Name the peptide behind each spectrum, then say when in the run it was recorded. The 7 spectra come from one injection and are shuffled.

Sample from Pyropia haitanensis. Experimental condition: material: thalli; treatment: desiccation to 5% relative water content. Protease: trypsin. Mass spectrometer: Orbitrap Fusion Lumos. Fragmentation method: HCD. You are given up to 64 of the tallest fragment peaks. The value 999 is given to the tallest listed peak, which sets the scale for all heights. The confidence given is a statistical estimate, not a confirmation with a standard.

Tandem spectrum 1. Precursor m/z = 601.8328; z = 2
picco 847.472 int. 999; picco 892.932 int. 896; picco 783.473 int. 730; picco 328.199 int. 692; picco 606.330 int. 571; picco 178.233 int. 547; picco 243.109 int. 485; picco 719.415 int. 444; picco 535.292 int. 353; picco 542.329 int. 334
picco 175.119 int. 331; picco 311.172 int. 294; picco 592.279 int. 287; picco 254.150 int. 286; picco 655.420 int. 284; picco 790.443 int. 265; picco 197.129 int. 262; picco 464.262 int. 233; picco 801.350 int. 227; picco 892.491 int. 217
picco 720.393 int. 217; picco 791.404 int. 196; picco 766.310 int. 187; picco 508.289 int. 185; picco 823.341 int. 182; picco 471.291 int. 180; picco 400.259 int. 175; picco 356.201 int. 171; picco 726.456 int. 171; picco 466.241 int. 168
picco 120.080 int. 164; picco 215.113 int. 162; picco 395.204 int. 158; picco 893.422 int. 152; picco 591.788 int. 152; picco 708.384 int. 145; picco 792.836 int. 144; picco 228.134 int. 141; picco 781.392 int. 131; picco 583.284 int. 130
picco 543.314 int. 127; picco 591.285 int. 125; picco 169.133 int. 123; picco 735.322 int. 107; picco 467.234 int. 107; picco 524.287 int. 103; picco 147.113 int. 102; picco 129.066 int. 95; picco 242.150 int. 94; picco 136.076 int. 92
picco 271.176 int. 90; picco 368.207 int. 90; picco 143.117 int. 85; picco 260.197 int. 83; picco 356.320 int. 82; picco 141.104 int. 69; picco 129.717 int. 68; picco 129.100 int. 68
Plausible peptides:
1. GAGGLGALAAGM(+15.99)LK	99%
Explained peaks: 847.472 -> y9, 783.473 -> y9-CH4SO, 606.330 -> y6, 243.109 -> b4, 719.415 -> y7, 535.292 -> y5, 542.329 -> y6-CH4SO, 655.420 -> y7-CH4SO, 790.443 -> y8, 471.291 -> y5-CH4SO, 400.259 -> y4-CH4SO, 726.456 -> y8-CH4SO, 466.241 -> b7-H2O, 215.113 -> a4, 395.204 -> b6-H2O, 228.134 -> GGL internal, 147.113 -> y1, 129.066 -> b2, 242.150 -> LGA internal, 260.197 -> y2
Recorded at 34.6 min

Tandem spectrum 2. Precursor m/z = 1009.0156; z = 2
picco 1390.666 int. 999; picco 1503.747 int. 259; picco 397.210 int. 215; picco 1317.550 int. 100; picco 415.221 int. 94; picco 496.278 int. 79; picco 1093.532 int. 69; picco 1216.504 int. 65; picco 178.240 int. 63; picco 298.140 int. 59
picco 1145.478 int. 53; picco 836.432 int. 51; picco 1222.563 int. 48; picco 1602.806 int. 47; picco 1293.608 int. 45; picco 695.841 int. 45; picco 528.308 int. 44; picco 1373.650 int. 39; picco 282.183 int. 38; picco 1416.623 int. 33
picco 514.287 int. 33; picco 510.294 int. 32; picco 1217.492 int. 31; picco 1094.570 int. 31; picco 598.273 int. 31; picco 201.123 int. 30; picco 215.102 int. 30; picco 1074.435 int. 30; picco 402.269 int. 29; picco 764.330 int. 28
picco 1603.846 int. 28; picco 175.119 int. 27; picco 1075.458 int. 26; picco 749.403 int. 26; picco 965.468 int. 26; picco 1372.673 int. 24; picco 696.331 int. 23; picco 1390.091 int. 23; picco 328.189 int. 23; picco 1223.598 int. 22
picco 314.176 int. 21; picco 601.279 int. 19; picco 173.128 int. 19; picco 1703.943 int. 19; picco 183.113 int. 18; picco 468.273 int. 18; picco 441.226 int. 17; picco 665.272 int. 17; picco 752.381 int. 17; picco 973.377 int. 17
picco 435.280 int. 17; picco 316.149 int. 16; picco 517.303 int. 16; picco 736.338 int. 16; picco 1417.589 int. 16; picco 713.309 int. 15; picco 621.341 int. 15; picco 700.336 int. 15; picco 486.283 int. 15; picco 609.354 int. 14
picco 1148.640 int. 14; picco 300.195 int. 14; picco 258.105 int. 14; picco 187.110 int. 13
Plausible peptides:
1. VDVTVLPAEQESGAGEFLR	99%
Explained peaks: 1390.666 -> y13, 1503.747 -> y14, 397.210 -> b4-H2O, 415.221 -> b4, 496.278 -> b5-H2O, 1093.532 -> y10, 298.140 -> PAE internal, 836.432 -> y8, 1222.563 -> y11, 1602.806 -> y15, 1293.608 -> y12, 695.841 -> y13++, 1373.650 -> y13-NH3, 282.183 -> LPA internal, 514.287 -> b5, 201.123 -> VT internal, 215.102 -> b2, 175.119 -> y1, 749.403 -> y7, 965.468 -> y9, 1372.673 -> y13-H2O, 314.176 -> b3, 173.128 -> VT-CO internal, 183.113 -> VT-H2O internal, 752.381 -> y14++, 435.280 -> y3, 621.341 -> y5, 609.354 -> b6-H2O, 300.195 -> VTV internal, 187.110 -> a2
Recorded at 47.8 min

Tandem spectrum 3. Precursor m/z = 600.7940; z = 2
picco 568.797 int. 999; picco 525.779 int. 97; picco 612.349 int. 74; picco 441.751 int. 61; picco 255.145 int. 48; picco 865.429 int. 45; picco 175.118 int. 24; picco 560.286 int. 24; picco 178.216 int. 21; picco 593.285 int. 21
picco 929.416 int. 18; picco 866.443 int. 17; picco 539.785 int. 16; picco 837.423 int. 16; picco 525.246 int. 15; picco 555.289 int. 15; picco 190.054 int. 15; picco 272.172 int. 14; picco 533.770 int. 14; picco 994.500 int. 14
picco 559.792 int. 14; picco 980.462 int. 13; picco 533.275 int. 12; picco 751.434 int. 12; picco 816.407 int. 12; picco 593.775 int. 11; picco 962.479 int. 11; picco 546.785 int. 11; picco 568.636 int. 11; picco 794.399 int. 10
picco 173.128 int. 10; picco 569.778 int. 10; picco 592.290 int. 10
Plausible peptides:
1. (+42.01)-M(+15.99)ENRPTAAPR	99%
Explained peaks: 568.797 -> p-CH4SO++, 612.349 -> y6, 441.751 -> y8++, 255.145 -> y2-NH3, 175.118 -> y1, 929.416 -> b8, 525.246 -> b4-CH4SO, 190.054 -> b1, 272.172 -> y2, 994.500 -> y9-NH3
Recorded at 8.2 min

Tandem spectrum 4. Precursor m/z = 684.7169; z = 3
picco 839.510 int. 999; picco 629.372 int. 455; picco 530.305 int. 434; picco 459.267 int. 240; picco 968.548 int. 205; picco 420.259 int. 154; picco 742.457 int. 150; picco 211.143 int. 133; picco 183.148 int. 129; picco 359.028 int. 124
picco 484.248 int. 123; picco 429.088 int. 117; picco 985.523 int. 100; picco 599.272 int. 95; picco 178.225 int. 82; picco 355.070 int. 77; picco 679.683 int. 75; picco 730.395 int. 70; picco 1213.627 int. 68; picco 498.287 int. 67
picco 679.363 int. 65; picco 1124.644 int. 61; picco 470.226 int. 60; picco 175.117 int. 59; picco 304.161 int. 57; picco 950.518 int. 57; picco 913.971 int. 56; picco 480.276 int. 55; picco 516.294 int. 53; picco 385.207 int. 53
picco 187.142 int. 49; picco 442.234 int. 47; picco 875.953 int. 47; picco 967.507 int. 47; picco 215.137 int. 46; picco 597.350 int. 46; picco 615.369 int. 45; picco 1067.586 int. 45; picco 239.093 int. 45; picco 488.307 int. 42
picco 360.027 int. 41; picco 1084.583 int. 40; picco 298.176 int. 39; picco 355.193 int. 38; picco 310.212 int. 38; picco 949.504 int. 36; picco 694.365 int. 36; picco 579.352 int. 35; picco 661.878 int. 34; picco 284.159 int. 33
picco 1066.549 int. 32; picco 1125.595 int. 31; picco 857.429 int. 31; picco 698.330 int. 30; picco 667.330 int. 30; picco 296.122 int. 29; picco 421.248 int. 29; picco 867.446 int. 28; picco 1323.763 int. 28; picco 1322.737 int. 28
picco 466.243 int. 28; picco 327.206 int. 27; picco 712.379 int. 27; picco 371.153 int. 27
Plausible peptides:
1. LTTSLVDPTGVEPLVAGQVR	99%
Explained peaks: 839.510 -> y8, 629.372 -> y6, 530.305 -> y5, 459.267 -> y4, 968.548 -> y9, 420.259 -> y8++, 742.457 -> y7, 211.143 -> PL internal, 183.148 -> PL-CO internal, 985.523 -> b10, 730.395 -> b7, 1213.627 -> b12, 498.287 -> b5-H2O, 1124.644 -> y11, 175.117 -> y1, 516.294 -> b5, 385.207 -> b4-H2O, 187.142 -> a2, 442.234 -> y4-NH3, 967.507 -> b10-H2O, 215.137 -> b2, 597.350 -> b6-H2O, 615.369 -> b6, 488.307 -> a5, 1084.583 -> b11, 298.176 -> b3-H2O, 310.212 -> PLV internal, 661.878 -> y13++, 1322.737 -> y13, 712.379 -> b7-H2O, 371.153 -> DPTG internal
Recorded at 49.9 min

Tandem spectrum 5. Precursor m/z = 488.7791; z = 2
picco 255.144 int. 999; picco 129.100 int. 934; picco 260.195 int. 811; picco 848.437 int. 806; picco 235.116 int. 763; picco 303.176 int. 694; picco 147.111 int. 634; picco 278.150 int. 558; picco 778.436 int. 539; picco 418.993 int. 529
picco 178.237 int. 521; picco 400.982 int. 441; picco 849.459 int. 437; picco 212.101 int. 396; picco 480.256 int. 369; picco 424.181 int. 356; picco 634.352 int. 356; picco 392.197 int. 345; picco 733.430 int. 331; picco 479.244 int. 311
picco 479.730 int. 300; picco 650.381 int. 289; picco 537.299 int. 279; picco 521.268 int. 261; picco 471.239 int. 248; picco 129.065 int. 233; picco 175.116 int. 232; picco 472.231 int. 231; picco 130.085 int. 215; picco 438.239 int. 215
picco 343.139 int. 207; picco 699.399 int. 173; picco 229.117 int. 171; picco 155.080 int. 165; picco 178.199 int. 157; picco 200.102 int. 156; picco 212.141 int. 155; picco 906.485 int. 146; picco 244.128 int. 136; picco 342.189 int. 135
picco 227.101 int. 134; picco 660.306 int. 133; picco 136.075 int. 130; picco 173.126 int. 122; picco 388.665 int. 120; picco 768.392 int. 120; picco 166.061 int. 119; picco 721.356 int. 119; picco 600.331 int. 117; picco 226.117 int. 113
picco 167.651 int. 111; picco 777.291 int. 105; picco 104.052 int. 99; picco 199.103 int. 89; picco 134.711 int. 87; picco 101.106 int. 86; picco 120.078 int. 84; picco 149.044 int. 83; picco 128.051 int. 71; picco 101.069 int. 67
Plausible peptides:
1. KDVLGSVMK	99%
Explained peaks: 129.100 -> y1-H2O, 848.437 -> y8, 147.111 -> y1, 278.150 -> y2, 480.256 -> p-NH3++, 634.352 -> y6, 733.430 -> y7, 521.268 -> y5, 130.085 -> y1-NH3, 699.399 -> b7, 244.128 -> b2, 227.101 -> b2-NH3, 600.331 -> b6, 226.117 -> b2-H2O, 104.052 -> immonium M, 101.106 -> a1
Recorded at 19.9 min

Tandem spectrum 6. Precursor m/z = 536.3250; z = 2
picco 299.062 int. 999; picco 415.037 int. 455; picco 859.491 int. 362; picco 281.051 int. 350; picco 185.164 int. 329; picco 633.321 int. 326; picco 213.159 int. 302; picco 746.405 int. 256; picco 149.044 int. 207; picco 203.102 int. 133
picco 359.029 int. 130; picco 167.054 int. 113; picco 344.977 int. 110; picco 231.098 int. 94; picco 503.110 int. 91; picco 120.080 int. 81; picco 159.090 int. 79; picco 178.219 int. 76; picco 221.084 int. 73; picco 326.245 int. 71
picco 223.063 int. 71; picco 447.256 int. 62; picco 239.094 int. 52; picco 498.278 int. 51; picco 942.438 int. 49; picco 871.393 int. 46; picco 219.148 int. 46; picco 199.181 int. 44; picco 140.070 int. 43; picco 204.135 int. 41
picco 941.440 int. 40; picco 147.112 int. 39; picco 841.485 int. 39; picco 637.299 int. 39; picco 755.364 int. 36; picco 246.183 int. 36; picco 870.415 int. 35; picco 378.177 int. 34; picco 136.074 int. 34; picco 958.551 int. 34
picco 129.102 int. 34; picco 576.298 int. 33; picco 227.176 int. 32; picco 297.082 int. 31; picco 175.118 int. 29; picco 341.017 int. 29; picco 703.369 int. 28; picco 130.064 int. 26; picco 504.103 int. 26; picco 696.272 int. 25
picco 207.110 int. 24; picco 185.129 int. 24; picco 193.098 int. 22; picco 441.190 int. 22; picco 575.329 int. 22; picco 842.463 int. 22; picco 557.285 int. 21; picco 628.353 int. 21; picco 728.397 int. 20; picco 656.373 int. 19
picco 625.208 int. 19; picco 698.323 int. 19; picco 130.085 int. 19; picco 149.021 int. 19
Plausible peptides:
1. IVILGESGVGK	99%
Explained peaks: 859.491 -> y9, 185.164 -> a2, 633.321 -> y7, 213.159 -> b2, 746.405 -> y8, 326.245 -> b3, 447.256 -> y5, 204.135 -> y2, 147.112 -> y1, 841.485 -> y9-H2O, 958.551 -> y10, 129.102 -> y1-H2O, 576.298 -> y6, 842.463 -> y9-NH3, 728.397 -> y8-H2O, 130.085 -> y1-NH3
Recorded at 31.4 min

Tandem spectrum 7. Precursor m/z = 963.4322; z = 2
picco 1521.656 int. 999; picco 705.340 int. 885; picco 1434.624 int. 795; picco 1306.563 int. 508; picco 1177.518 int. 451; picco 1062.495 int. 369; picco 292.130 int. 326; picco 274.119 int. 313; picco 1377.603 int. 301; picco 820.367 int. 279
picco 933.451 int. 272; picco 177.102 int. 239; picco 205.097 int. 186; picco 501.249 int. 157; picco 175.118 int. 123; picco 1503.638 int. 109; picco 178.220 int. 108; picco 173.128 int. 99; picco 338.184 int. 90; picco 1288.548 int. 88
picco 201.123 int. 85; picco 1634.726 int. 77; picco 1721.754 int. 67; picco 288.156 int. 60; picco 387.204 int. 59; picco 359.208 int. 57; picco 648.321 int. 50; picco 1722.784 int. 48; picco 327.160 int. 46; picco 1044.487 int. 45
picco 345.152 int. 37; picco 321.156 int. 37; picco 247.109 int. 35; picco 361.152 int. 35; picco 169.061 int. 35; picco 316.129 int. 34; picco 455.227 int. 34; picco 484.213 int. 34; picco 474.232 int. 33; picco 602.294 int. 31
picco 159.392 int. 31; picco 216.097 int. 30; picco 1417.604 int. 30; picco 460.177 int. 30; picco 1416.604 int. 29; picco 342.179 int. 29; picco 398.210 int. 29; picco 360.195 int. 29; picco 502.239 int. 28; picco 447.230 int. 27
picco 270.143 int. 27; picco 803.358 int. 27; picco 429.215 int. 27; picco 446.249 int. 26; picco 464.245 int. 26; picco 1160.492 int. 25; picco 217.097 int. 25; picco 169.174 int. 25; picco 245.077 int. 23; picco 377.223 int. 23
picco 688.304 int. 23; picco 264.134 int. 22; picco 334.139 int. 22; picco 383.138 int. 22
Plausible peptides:
1. GFSLSGAEDELDGFYYR	99%
Explained peaks: 1521.656 -> y13, 705.340 -> y5, 1434.624 -> y12, 1306.563 -> y10, 1177.518 -> y9, 1062.495 -> y8, 292.130 -> b3, 274.119 -> b3-H2O, 1377.603 -> y11, 820.367 -> y6, 933.451 -> y7, 177.102 -> a2, 205.097 -> b2, 501.249 -> y3, 175.118 -> y1, 1503.638 -> y13-H2O, 173.128 -> SL-CO internal, 338.184 -> y2, 1288.548 -> y10-H2O, 201.123 -> SL internal, 288.156 -> SLS internal, 387.204 -> b4-H2O, 648.321 -> y4, 1044.487 -> y8-H2O, 321.156 -> y2-NH3, 474.232 -> b5-H2O, 602.294 -> b7-H2O, 216.097 -> SGA internal, 1417.604 -> y12-NH3, 1416.604 -> y12-H2O, 1160.492 -> y9-NH3, 245.077 -> ED internal, 264.134 -> a3
Recorded at 55.8 min